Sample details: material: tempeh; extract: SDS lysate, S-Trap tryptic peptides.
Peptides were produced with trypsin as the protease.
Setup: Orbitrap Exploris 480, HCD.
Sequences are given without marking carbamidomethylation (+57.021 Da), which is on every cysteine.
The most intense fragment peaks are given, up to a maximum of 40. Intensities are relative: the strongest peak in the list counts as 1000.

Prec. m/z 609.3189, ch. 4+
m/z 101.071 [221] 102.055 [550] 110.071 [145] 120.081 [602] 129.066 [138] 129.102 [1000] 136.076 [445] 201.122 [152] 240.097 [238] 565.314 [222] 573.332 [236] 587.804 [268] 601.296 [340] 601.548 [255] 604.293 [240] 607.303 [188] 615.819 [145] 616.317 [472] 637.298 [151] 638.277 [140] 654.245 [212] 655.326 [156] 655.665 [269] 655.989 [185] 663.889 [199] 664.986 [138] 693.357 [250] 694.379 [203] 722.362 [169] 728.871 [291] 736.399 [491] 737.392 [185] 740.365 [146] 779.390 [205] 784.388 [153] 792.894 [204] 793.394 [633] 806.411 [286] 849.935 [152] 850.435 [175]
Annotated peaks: 573.33 -> y5 | 736.40 -> y6 +Y | 587.80 -> b10^2+ | 616.32 -> b11^2+ +G | 728.87 -> b13^2+ +PQ | 793.39 -> b14^2+ +E | 849.94 -> b15^2+ +I | 129.10 -> y1-H2O | 607.30 -> b11-H2O^2+ | 784.39 -> b14-H2O^2+ | 101.07 -> imm. Q | 102.06 -> imm. E | 136.08 -> imm. Y | 850.44 -> b15^2+ isotope
Call: NALRRPSYTN[+0.9840]GPQEIYIQQGK
Estimated probability: 75%
Other contenders: N[+0.9840]ALRRPSYTNGPQEIYIQQGK, 10%
The site of the modification is ambiguous.
Measured neutral mass: 2433.246 Da